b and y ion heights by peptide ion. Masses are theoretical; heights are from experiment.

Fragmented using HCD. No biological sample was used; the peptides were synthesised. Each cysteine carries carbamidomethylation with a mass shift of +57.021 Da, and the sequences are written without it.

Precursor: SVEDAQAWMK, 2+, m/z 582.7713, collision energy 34
978.435 1000 (y8)
187.108 790 (b2)
849.392 536 (y7)
464.233 531 (y3)
147.113 472 (y1)
734.365 396 (y6)
278.153 357 (y2)
535.270 349 (y4)
663.328 115 (y5)
316.150 58 (b3)

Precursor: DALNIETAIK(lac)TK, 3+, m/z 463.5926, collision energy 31
147.113 1000 (y1)
448.277 216 (y3)
561.361 186 (y4)
733.445 179 (y6)
187.071 140 (b2)
414.198 140 (b4)
248.160 109 (y2)
632.398 88 (y5)
300.155 70 (b3)
527.282 65 (b5)
862.488 32 (y7)
656.325 18 (b6)
367.226 16 (y6(2+))
281.184 15 (y4(2+))
488.290 12 (y8(2+))
316.703 8 (y5(2+))
975.572 7 (y8)
571.309 5 (b10(2+))
757.373 4 (b7)
431.748 4 (y7(2+))
601.853 3 (y10(2+))
224.642 2 (y3(2+))
1089.615 1 (y9)

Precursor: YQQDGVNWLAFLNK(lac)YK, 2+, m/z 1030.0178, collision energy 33
292.129 1000 (b2)
955.525 934 (y7)
624.335 784 (y4)
884.488 751 (y6)
510.292 624 (y3)
1068.609 577 (y8)
1368.731 494 (y10)
147.113 483 (y1)
737.419 445 (y5)
310.176 292 (y2)
1254.688 242 (y9)
420.188 202 (b3)